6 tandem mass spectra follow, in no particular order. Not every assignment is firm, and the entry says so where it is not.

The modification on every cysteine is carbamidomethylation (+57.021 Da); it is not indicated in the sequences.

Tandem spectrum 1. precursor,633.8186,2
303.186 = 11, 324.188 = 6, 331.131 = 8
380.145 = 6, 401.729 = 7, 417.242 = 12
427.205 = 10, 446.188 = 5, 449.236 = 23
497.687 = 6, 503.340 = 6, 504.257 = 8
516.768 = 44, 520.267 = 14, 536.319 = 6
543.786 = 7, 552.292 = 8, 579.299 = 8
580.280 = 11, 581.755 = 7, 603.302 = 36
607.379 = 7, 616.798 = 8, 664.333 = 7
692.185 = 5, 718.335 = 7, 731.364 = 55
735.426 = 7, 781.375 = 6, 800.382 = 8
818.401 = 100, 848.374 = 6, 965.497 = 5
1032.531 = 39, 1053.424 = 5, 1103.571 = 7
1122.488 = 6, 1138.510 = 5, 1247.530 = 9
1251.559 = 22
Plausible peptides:
1. YAK[+86.0368]SQADIER (90%)
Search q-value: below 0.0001
Peaks accounted for:
  417.242 y3
  603.302 y5
  731.364 y6
  818.401 y7
  1032.531 y8
  516.768 y8²⁺
  1103.571 y9
  552.292 y9²⁺
  449.236 b3
  664.333 b5
  800.382 y7-H2O
  718.335 b6-NH3

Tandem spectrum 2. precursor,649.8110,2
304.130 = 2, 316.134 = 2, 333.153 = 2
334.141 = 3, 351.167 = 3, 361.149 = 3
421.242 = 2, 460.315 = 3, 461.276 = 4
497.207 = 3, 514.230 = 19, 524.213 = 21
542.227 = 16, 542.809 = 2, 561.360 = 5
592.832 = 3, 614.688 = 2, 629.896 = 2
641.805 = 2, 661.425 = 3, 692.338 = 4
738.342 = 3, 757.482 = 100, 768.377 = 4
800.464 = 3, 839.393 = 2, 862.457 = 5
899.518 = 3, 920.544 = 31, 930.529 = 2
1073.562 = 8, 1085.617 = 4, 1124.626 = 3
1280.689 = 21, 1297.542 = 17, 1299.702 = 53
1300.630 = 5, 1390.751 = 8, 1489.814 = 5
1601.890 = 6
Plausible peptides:
1. DSSFGLSKEDK[+86.0368] (25%)
2. DSSFGLSK[+86.0368]EDK (15%)
3. another sequence or form (60%)
The site of the modification is ambiguous.
Peaks accounted for, taking the likeliest candidate:
  692.338 y5
  862.457 y7

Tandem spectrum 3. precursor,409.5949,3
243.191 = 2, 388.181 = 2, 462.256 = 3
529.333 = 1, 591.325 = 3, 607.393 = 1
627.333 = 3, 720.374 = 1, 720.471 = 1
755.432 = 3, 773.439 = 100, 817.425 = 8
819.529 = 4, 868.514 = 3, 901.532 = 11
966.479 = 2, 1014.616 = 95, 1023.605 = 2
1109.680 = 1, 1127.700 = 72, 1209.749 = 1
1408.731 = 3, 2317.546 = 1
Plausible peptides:
1. VILKPK[+86.0368]SLDK (90%)
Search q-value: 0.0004
Peaks accounted for:
  462.256 y4
  773.439 y6
  901.532 y7
  1014.616 y8
  1127.700 y9
  755.432 y6-H2O
  1109.680 y9-H2O
  627.333 internal PK[+86.0368]SLD

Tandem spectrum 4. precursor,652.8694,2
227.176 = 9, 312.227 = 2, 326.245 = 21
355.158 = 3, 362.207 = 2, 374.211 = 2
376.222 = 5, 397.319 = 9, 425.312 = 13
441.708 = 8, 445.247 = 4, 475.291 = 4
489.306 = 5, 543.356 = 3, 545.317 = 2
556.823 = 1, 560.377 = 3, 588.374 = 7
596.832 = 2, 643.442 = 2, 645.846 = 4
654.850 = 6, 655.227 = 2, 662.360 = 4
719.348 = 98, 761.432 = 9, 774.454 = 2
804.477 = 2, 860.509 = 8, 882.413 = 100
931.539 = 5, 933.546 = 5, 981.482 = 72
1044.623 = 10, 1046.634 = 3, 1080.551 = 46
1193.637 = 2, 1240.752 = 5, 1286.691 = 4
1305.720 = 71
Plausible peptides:
1. LM[+15.9949]LAVVK[+86.0368]CIR (35%)
2. another sequence or form (65%)
Peaks accounted for:
  662.360 y4
  761.432 y5
  860.509 y6
  931.539 y7
  1044.623 y8
  374.211 b3
  445.247 b4

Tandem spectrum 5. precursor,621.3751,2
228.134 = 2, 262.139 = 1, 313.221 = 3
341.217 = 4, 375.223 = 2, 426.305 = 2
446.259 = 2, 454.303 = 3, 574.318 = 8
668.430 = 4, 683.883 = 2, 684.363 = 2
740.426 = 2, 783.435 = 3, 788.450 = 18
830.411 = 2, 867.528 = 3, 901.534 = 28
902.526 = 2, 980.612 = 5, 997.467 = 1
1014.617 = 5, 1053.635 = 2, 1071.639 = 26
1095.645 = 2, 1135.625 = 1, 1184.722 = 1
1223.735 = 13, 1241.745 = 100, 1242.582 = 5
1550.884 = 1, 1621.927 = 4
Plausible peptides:
1. GIGILK[+86.0368]QAIDK (90%)
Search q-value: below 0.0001
Peaks accounted for:
  262.139 y2
  375.223 y3
  446.259 y4
  574.318 y5
  788.450 y6
  901.534 y7
  1014.617 y8
  1071.639 y9
  1184.722 y10
  228.134 b3
  341.217 b4
  454.303 b5
  668.430 b6
  867.528 b8
  980.612 b9
  1095.645 b10
  1053.635 y9-H2O
  313.221 a4
  426.305 a5
  1241.745 p

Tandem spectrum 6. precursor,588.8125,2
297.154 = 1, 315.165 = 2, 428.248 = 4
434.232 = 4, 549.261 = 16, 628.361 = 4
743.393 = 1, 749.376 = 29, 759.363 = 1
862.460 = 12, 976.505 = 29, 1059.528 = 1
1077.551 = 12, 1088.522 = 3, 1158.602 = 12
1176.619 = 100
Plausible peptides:
1. VTNIK[+72.0211]DGTTR (90%)
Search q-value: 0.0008
Peaks accounted for:
  434.232 y4
  549.261 y5
  749.376 y6
  862.460 y7
  976.505 y8
  1077.551 y9
  315.165 b3
  428.248 b4
  628.361 b5
  743.393 b6
  1059.528 y9-H2O
  297.154 b3-H2O
  1176.619 p

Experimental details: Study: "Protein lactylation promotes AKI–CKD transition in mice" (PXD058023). In terms of species, the sample is from Mus musculus. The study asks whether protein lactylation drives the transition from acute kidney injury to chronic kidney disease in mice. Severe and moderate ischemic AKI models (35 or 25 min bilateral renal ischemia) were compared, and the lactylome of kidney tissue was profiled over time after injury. Digested with trypsin. Mass spectrometer used: timsTOF Pro. Charge deconvolution was applied to those fragments whose charge was readable.